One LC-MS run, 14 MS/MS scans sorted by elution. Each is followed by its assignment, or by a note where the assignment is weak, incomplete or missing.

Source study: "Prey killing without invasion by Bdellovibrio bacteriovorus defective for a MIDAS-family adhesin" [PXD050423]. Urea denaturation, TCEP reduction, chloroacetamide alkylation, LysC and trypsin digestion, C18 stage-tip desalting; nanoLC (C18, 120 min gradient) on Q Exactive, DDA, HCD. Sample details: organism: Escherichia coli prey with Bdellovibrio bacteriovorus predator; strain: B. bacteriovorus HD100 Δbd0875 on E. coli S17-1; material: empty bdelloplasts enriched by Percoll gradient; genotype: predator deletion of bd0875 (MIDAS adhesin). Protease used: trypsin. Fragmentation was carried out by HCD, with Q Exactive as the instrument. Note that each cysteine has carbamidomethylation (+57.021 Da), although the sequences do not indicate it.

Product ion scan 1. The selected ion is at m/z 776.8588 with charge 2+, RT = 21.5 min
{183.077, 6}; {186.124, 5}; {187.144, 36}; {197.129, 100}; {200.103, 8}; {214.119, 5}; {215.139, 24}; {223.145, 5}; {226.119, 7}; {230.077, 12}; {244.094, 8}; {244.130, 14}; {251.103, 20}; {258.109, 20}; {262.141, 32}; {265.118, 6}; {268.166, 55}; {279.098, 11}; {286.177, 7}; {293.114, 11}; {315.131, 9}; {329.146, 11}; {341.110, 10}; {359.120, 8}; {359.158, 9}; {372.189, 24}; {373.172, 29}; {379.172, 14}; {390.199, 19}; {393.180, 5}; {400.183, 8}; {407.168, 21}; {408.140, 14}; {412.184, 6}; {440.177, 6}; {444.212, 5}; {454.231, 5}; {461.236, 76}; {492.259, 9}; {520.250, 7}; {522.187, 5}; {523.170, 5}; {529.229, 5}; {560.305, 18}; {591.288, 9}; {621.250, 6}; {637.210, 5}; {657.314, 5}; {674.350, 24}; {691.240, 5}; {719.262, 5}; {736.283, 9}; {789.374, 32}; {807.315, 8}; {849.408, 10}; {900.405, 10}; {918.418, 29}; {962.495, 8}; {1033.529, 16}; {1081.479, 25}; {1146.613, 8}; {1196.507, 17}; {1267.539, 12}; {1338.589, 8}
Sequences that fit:
  LTAADYEDNVAQDK 99%
Calculated monoisotopic mass: 1551.7053 Da
Mass error: -1.4 ppm
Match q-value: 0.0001
Precursor neutral mass: 1551.703 Da
Residues the ladder does not order: L1-T2, D13-K14
Peak identities: 262.141 y2 | 390.199 y3 | 461.236 y4 | 560.305 y5 | 674.350 y6 | 789.374 y7 | 918.418 y8 | 1081.479 y9 | 1196.507 y10 | 1267.539 y11 | 1338.589 y12 | 215.139 b2 | 286.177 b3 | 244.130 y2-H2O | 372.189 y3-H2O | 373.172 y3-NH3 | 444.212 y4-NH3 | 900.405 y8-H2O | 197.129 b2-H2O | 268.166 b3-H2O | 454.231 b5-H2O | 187.144 a2 | 186.124 int NV-CO | 200.103 int AQ | 214.119 int NV | 230.077 int DN | 244.094 int QD | 251.103 int DY-CO | 258.109 int AAD | 265.118 int YE-CO | 279.098 int DY | 293.114 int YE | 315.131 int AQD | 329.146 int DNV | 341.110 int EDN-H2O | 359.120 int EDN | 359.158 int TAAD | 400.183 int DNVA | 408.140 int DYE | 522.187 int YEDN | 523.170 int DYED

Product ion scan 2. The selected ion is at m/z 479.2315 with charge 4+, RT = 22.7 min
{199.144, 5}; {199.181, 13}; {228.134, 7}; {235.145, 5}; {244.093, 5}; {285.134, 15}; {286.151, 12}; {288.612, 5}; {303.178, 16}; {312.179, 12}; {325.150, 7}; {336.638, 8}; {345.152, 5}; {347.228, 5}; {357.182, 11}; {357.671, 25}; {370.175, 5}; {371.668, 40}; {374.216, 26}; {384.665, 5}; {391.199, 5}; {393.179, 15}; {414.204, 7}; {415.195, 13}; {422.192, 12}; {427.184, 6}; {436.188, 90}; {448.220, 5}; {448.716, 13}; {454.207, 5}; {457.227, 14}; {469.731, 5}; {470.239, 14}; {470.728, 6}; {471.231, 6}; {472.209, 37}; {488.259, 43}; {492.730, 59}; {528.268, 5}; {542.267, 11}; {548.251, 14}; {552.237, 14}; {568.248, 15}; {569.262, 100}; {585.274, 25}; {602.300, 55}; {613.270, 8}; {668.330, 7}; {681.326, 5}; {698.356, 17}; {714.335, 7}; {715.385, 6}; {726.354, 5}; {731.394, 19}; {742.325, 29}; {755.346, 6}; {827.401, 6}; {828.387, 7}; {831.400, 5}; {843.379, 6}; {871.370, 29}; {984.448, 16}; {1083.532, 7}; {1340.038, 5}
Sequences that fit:
  [-17.0265]-QLAHDGHELVYVPCHR 50%
  [-17.0265]-QLAHDGHEIVYVPCHR 50%
Precursor neutral mass: 1912.897 Da
Peak identities, taking the likeliest candidate: 312.179 y2 | 472.209 y3 | 569.262 y4 | 285.134 y4²⁺ | 668.330 y5 | 831.400 y6 | 548.251 b5 | 742.325 b7 | 371.668 b7²⁺ | 871.370 b8 | 436.188 b8²⁺ | 984.448 b9 | 492.730 b9²⁺ | 1083.532 b10 | 542.267 b10²⁺ | 552.237 y4-NH3 | 427.184 b8-H2O²⁺ | 714.335 a7 | 843.379 a8

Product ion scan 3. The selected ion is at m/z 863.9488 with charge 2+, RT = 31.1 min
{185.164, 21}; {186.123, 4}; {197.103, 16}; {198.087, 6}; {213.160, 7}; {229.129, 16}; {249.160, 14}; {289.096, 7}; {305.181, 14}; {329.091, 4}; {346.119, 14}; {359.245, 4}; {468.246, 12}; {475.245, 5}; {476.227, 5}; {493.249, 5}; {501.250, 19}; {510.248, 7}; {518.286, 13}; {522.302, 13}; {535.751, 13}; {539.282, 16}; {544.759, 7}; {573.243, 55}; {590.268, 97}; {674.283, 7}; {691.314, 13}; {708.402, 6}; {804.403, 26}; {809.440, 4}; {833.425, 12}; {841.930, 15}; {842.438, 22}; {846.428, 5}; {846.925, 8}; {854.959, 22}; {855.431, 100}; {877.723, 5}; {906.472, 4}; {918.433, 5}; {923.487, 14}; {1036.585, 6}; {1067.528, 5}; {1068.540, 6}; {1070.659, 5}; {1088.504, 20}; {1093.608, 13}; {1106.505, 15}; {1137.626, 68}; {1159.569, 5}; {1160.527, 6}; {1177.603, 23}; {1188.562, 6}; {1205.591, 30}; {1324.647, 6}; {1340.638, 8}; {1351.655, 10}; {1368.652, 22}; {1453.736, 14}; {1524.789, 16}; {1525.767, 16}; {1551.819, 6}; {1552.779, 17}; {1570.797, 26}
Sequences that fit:
  RGFGGDTLNTSVYIAR 99%
Calculated monoisotopic mass: 1725.8798 Da
Mass error: +1.9 ppm
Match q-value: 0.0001
Precursor neutral mass: 1725.883 Da
Residues the ladder does not order: G2-G5, I14-A15
Peak identities: 359.245 y3 | 522.302 y4 | 708.402 y6 | 809.440 y7 | 923.487 y8 | 1036.585 y9 | 1137.626 y10 | 1570.797 y15 | 475.245 b5 | 590.268 b6 | 691.314 b7 | 804.403 b8 | 918.433 b9 | 510.248 b10²⁺ | 1106.505 b11 | 1205.591 b12 | 1368.652 b13 | 1552.779 b15 | 229.129 y2-NH3 | 906.472 y8-NH3 | 197.103 b2-NH3 | 573.243 b6-NH3 | 674.283 b7-NH3 | 501.250 b10-H2O²⁺ | 1088.504 b11-H2O | 544.759 b11-H2O²⁺ | 1188.562 b12-NH3 | 1524.789 a15 | 854.959 p-H2O²⁺ | 855.431 p-NH3²⁺
Probably co-isolated: VICQGFTGSQGTFHSEQAIAYGTK [z=3] - 213.160 b2 | 305.181 y3 | 468.246 y4 | 539.282 y5 | 1351.655 y12

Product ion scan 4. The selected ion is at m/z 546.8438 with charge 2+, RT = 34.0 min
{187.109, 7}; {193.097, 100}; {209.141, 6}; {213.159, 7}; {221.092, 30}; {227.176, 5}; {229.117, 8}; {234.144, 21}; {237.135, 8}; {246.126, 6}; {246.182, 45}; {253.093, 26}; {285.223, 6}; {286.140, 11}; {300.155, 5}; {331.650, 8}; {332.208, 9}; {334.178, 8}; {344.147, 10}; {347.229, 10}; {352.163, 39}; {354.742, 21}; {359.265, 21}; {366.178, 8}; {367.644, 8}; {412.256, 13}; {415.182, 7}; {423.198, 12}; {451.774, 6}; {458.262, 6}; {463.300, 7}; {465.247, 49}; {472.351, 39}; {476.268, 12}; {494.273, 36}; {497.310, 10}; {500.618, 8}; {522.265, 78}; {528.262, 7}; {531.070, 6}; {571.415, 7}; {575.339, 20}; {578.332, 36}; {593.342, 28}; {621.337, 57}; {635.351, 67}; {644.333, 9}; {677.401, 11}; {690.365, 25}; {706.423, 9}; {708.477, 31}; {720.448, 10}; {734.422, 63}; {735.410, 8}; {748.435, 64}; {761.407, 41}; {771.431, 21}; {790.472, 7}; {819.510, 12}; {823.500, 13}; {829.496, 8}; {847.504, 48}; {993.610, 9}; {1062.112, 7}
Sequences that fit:
  VGLDHVLLVK 99%
Calculated monoisotopic mass: 1091.6703 Da
Mass error: +2.5 ppm
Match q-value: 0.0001
Precursor neutral mass: 1091.673 Da
Residues the ladder does not order: G2-L3, V9-K10
Peak identities: 246.182 y2 | 359.265 y3 | 472.351 y4 | 571.415 y5 | 708.477 y6 | 354.742 y6²⁺ | 823.500 y7 | 412.256 y7²⁺ | 993.610 y9 | 497.310 y9²⁺ | 522.265 b5 | 621.337 b6 | 734.422 b7 | 847.504 b8 | 829.496 b8-H2O | 494.273 a5 | 593.342 a6 | 706.423 a7 | 819.510 a8 | 286.140 int GLD | 352.163 int DHV | 366.178 int LDH | 423.198 int GLDH | 463.300 int HVLL | 465.247 int LDHV
Probably co-isolated: GYLADVELSK [z=2] - 221.092 b2 | 234.144 y2 | 334.178 b3 | 347.229 y3 | 476.268 y4 | 575.339 y5 | 690.365 y6 | 761.407 y7

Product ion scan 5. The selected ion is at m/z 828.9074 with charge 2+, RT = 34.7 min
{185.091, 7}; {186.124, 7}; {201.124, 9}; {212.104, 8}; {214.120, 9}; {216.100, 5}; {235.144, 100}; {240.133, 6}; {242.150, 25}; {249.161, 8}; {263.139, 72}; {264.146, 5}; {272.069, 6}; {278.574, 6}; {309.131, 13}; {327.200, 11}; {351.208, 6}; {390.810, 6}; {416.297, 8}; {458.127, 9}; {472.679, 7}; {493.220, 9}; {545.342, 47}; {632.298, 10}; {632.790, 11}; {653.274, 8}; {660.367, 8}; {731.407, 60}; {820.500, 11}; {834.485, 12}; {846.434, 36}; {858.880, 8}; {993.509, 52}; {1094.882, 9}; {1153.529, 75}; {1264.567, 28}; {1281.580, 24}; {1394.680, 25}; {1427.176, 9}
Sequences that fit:
  VYLQCFDADELKR 99%
Calculated monoisotopic mass: 1655.7977 Da
Mass error: +1.5 ppm
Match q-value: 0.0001
Precursor neutral mass: 1655.800 Da
Residues the ladder does not order: V1-Y2, L11-R13
Peak identities: 416.297 y3 | 545.342 y4 | 660.367 y5 | 731.407 y6 | 846.434 y7 | 993.509 y8 | 1153.529 y9 | 1281.580 y10 | 1394.680 y11 | 263.139 b2 | 1264.567 y10-NH3 | 632.298 y10-H2O²⁺ | 632.790 y10-NH3²⁺ | 235.144 a2 | 242.150 int LQ

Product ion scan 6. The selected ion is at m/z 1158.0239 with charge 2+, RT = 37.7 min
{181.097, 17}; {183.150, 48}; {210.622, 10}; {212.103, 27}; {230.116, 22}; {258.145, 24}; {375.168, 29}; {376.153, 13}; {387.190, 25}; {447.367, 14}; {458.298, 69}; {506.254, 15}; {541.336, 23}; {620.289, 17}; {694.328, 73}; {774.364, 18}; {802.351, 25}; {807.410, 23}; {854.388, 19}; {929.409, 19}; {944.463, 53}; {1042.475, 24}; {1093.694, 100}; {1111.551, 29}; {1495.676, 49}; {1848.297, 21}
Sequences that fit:
  QTYCGPIGAEYMHITSTEEK 90%
Calculated monoisotopic mass: 2314.0246 Da
Mass error: +3.7 ppm
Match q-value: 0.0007
Precursor neutral mass: 2314.033 Da
Residues the ladder does not order: Q1-T2, Y3-I7, G8-M12, T15-S16, T17-K20
Peak identities: 506.254 y4 | 694.328 y6 | 807.410 y7 | 944.463 y8 | 1495.676 y13 | 230.116 b2 | 258.145 y2-H2O | 387.190 y3-H2O | 212.103 b2-H2O | 375.168 b3-H2O | 376.153 b3-NH3 | 802.351 b7-H2O

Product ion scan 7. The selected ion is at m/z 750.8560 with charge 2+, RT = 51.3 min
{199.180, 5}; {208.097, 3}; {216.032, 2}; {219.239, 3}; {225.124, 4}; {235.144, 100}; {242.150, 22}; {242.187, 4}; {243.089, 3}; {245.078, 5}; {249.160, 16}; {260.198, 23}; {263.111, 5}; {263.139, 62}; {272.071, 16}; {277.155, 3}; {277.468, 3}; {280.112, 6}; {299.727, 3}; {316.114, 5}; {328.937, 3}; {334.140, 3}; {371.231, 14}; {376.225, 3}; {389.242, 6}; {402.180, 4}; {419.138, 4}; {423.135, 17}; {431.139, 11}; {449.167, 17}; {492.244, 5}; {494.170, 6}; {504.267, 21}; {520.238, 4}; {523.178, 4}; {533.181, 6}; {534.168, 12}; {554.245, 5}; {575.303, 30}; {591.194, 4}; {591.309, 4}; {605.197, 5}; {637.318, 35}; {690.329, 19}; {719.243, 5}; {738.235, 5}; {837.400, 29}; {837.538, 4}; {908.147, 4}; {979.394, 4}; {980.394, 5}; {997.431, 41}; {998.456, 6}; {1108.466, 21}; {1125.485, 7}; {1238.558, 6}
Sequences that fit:
  VYLQCFDADELK 99%
Calculated monoisotopic mass: 1499.6966 Da
Mass error: +0.5 ppm
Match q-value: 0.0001
Precursor neutral mass: 1499.697 Da
Residues the ladder does not order: V1-Y2, Q4-C5, L11-K12
Peak identities: 260.198 y2 | 389.242 y3 | 504.267 y4 | 575.303 y5 | 690.329 y6 | 837.400 y7 | 1125.485 y9 | 1238.558 y10 | 263.139 b2 | 376.225 b3 | 997.431 b8 | 242.187 y2-H2O | 371.231 y3-H2O | 980.394 y8-NH3 | 1108.466 y9-NH3 | 554.245 y9-H2O²⁺ | 235.144 a2 | 242.150 int LQ | 245.078 int DE | 249.160 int YL-CO | 277.155 int YL | 316.114 int ADE | 334.140 int FDA | 402.180 int LQC | 423.135 int CFD | 431.139 int DADE | 449.167 int FDAD | 494.170 int CFDA

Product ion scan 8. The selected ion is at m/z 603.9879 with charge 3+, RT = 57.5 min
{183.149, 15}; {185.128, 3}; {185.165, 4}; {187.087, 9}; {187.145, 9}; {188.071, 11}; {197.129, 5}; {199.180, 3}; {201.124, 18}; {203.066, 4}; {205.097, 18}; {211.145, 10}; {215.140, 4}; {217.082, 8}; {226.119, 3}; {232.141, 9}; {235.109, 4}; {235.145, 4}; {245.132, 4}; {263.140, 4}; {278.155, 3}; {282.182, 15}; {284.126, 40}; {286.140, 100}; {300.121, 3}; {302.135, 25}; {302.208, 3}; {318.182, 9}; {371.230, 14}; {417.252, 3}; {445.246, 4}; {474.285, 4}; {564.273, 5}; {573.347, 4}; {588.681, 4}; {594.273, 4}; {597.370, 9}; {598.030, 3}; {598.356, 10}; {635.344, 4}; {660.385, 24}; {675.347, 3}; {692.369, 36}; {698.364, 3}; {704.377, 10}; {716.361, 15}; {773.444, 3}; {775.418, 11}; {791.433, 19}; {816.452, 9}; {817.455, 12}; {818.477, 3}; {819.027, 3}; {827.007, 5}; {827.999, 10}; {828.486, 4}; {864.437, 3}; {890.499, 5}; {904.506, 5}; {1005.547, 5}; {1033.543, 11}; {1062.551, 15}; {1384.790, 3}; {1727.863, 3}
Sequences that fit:
  GFPLAYVGDVVGTGSSRK 90%
Calculated monoisotopic mass: 1808.9421 Da
Mass error: -0.1 ppm
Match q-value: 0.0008
Precursor neutral mass: 1808.942 Da
Residues the ladder does not order: G1-F2, P3-L4, A5-V7, T13-K18
Peak identities: 635.344 y6 | 318.182 y6²⁺ | 692.369 y7 | 791.433 y8 | 890.499 y9 | 1005.547 y10 | 1062.551 y11 | 698.364 y14²⁺ | 205.097 b2 | 675.347 y7-NH3 | 187.087 b2-H2O

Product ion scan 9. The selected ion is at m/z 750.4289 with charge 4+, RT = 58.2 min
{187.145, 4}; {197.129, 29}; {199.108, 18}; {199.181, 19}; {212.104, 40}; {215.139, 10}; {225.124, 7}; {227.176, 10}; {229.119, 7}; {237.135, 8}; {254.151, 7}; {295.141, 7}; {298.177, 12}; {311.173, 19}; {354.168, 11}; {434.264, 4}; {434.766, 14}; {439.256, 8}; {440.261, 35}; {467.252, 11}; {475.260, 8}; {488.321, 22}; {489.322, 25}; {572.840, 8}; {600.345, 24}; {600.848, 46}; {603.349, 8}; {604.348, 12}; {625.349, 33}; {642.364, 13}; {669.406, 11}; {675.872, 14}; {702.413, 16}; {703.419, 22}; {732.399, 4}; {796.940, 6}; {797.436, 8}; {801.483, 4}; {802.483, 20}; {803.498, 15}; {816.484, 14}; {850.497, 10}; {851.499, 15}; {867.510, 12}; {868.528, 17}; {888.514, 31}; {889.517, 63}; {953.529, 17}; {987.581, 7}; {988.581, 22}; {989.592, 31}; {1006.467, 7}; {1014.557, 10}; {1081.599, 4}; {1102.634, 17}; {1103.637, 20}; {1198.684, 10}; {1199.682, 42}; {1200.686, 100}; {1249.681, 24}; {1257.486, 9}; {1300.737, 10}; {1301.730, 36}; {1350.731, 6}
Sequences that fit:
  ILPAVNKGDALTLVELTPAQHFTKPPAR at M+1 50%
  ILPAVDKGDALTLVELTPAQHFTKPPAR 40%
Precursor neutral mass: 2997.686 Da (M+1 peak)
Peak identities, taking the likeliest candidate: 440.261 y4 | 669.406 y6 | 816.484 y7 | 953.529 y8 | 1081.599 y9 | 1249.681 y11 | 625.349 y11²⁺ | 1350.731 y12 | 675.872 y12²⁺ | 732.399 y13²⁺ | 796.940 y14²⁺ | 797.436 y22³⁺ | 227.176 b2 | 703.419 b14²⁺ | 1014.557 b20-NH3²⁺ | 199.181 a2

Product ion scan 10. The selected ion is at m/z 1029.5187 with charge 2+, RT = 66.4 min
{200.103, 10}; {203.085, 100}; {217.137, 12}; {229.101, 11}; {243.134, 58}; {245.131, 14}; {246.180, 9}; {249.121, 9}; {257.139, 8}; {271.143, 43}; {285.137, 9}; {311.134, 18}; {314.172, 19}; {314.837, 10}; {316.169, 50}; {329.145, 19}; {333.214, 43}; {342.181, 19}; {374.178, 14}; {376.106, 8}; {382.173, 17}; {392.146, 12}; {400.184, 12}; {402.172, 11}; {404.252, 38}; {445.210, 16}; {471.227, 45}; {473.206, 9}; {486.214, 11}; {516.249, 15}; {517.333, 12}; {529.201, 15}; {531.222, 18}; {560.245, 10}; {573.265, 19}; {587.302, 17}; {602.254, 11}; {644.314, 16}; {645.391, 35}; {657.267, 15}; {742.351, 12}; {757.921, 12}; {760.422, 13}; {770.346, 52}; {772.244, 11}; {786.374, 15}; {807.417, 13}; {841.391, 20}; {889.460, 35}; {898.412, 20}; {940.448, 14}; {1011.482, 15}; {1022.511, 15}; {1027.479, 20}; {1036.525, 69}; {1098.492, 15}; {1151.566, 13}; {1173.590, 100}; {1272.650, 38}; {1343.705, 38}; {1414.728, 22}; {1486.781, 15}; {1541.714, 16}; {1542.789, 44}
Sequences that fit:
  AMIEAGAAAVHFEDQLASVK 99%
Calculated monoisotopic mass: 2057.0252 Da
Mass error: -1.1 ppm
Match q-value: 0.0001
Precursor neutral mass: 2057.023 Da
Residues the ladder does not order: A1-M2, V19-K20
Peak identities: 246.180 y2 | 333.214 y3 | 404.252 y4 | 517.333 y5 | 645.391 y6 | 760.422 y7 | 889.460 y8 | 1036.525 y9 | 1173.590 y10 | 587.302 y10²⁺ | 1272.650 y11 | 1343.705 y12 | 1414.728 y13 | 1542.789 y15 | 807.417 y16²⁺ | 203.085 b2 | 316.169 b3 | 445.210 b4 | 516.249 b5 | 573.265 b6 | 644.314 b7 | 786.374 b9 | 1022.511 b11 | 1541.714 b15 | 1151.566 b12-H2O | 898.412 b18-NH3²⁺ | 200.103 int AGA | 217.137 int MI-CO | 243.134 int IE | 245.131 int MI | 257.139 int HF-CO | 285.137 int HF | 314.172 int IEA | 329.145 int EAGA | 392.146 int FED | 529.201 int HFED

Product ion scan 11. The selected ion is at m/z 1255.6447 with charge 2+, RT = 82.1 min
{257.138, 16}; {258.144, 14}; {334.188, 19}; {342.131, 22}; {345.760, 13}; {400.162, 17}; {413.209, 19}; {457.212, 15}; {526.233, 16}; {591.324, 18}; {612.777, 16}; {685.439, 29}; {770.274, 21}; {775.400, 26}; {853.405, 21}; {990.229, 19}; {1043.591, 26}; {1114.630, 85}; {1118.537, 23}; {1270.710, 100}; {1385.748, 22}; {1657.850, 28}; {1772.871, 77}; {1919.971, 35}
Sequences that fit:
  GVTPVHFDSANDGVAAASEAVNLLR 90%
Calculated monoisotopic mass: 2509.2561 Da
Mass error: +7.5 ppm
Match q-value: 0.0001
Precursor neutral mass: 2509.275 Da
Residues the ladder does not order: G1-T3, P4-H6, S9-N11, G13-V14, A16-E19, A20-R25
Peak identities: 685.439 y6 | 1043.591 y10 | 1114.630 y11 | 1270.710 y13 | 1385.748 y14 | 1657.850 y17 | 1772.871 y18 | 1919.971 y19 | 258.144 b3 | 591.324 b6 | 853.405 b8 | 1118.537 y22-NH3²⁺ | 334.188 int PVH | 400.162 int HFD

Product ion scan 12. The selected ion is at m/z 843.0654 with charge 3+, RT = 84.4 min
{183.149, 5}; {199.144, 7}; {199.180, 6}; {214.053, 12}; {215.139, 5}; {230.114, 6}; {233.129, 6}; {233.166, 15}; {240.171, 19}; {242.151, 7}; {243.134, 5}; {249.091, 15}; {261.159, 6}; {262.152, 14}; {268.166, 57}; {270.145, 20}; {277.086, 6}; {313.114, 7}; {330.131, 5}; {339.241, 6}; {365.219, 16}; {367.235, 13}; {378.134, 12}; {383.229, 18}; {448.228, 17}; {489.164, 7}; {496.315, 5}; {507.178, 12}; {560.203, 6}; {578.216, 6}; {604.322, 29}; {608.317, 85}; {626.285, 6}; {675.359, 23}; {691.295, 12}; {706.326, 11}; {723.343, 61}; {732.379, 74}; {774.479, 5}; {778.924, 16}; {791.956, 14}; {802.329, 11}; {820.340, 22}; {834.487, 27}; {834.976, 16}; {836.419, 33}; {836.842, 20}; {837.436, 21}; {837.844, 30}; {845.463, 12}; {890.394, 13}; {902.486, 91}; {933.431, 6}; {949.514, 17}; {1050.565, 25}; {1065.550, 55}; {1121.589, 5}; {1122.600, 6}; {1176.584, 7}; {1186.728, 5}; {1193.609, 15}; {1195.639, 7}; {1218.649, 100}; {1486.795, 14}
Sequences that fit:
  TM[+15.9949]EEALELANDTQYGLGAGVWSR 99%
Calculated monoisotopic mass: 2526.1697 Da
Mass error: +1.9 ppm
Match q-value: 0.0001
Precursor neutral mass: 2526.174 Da
Residues the ladder does not order: T1-M2, A9-T12, G19-V20, S22-R23
Peak identities: 262.152 y2 | 448.228 y3 | 604.322 y5 | 675.359 y6 | 732.379 y7 | 845.463 y8 | 902.486 y9 | 1065.550 y10 | 1193.609 y11 | 249.091 b2 | 378.134 b3 | 507.178 b4 | 578.216 b5 | 691.295 b6 | 820.340 b7 | 933.431 b8 | 1176.584 y11-NH3 | 489.164 b4-H2O | 560.203 b5-H2O | 802.329 b7-H2O | 242.151 int LGA | 330.131 int EEA

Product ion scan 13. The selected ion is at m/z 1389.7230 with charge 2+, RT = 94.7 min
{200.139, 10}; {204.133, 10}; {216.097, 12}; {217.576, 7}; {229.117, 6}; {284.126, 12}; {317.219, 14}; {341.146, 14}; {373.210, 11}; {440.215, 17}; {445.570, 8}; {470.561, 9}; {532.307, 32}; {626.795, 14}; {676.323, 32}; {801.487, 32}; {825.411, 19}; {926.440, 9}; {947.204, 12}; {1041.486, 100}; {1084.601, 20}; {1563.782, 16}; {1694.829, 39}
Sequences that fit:
  DEVRPIDTDPNVLVMPADGVISQLGK 90%
Calculated monoisotopic mass: 2777.4269 Da
Mass error: +1.6 ppm
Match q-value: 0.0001
Precursor neutral mass: 2777.431 Da
Residues the ladder does not order: D1-D7, P10-V14, P16-D18, G19-I21, S22-Q23, G25-K26
Peak identities: 204.133 y2 | 317.219 y3 | 532.307 y5 | 801.487 y8 | 1084.601 y11 | 825.411 b7 | 926.440 b8 | 1041.486 b9 | 1563.782 b14 | 1694.829 b15 | 216.097 int SQ | 229.117 int EV | 284.126 int PAD | 341.146 int PADG | 440.215 int PADGV

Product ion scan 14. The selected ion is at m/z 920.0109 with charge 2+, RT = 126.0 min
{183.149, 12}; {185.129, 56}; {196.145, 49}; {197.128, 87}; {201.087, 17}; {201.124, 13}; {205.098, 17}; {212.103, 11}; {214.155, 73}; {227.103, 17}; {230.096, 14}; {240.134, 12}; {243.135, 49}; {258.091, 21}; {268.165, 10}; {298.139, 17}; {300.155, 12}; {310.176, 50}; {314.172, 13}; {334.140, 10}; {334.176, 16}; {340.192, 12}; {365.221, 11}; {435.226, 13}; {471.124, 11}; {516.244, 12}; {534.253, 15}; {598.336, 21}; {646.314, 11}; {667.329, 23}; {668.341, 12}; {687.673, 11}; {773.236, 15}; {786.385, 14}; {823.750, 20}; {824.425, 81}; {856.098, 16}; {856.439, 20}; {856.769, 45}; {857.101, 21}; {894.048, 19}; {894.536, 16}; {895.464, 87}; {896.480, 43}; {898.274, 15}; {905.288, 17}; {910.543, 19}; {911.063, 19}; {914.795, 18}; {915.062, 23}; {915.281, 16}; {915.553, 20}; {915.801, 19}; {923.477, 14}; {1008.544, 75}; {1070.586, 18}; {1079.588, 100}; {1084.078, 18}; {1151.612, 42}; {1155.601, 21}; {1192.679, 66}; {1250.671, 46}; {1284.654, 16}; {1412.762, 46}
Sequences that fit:
  LALEGYLAIAPELYFR 99%
Calculated monoisotopic mass: 1837.9978 Da
Mass error: +5.1 ppm
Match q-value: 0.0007
Precursor neutral mass: 1838.007 Da
Residues the ladder does not order: L1-A2, L3-E4, G5-Y6, P11-E12, L13-R16
Peak identities: 598.336 y4 | 824.425 y6 | 895.464 y7 | 1008.544 y8 | 1079.588 y9 | 1192.679 y10 | 1412.762 y12 | 185.129 b2 | 298.139 int APE | 300.155 int LEG | 314.172 int ALE | 334.176 int GYL